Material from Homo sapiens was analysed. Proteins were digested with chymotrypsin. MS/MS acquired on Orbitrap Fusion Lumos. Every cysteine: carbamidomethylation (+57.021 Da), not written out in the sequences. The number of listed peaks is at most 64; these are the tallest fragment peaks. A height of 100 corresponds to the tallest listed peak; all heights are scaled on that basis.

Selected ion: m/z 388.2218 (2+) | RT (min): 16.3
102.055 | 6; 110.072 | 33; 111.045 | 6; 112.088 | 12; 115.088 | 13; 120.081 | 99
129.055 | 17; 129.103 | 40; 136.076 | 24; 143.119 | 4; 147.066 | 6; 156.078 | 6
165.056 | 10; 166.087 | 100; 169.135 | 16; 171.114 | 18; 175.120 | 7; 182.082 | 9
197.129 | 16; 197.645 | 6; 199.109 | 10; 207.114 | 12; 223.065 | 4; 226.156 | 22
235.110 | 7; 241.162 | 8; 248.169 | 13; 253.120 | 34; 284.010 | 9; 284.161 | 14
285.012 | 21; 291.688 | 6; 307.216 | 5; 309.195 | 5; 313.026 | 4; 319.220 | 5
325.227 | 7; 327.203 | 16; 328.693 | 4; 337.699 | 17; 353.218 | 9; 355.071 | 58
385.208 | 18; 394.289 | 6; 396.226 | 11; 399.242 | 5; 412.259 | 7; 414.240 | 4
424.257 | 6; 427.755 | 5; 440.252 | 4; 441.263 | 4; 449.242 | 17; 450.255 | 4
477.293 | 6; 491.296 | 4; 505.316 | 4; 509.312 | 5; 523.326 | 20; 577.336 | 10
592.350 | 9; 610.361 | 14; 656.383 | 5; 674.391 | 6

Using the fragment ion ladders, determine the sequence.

A neutral mass of 774.429 Da follows from the precursor at m/z 388.2218 with charge 2+.

y ladder (C-terminus first), start = water + proton (19.018):
y1 166.087: +147.069 = F
y2 253.120: +87.033 = S
y4 449.242: +196.122 = possibly P + V (order not shown)
y5 577.336: +128.094 = K
y6 674.391: +97.055 = P
Gap from the last y ion to MH+: 101.05 = T

b-ion ladder, read starting at the N-terminus, from a single proton (1.007):
b2 199.109: +198.102 = possibly P + T (order not shown)
b3 327.203: +128.094 = K
b4 424.257: +97.054 = P
b5 523.326: +99.069 = V
b6 610.361: +87.035 = S
Remainder from the last b ion to MH+ minus water: 147.06 = F

Sequence matched: TPKPVSF (theoretical mass 774.428 Da).

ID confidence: 0.99
Fragment assignments:
  166.087 y1
  253.120 y2
  449.242 y4
  577.336 y5
  674.391 y6
  337.699 y6 2+
  199.109 b2
  327.203 b3
  424.257 b4
  523.326 b5
  610.361 b6
  235.110 y2-H2O
  656.383 y6-H2O
  328.693 y6-H2O 2+
  309.195 b3-H2O
  505.316 b5-H2O
  592.350 b6-H2O
  171.114 a2
  169.135 internal PV-CO
  197.129 internal PV
  226.156 internal PK
  284.161 internal PVS
  325.227 internal KPV
  412.259 internal KPVS
  509.312 internal PKPVS
  120.081 F immonium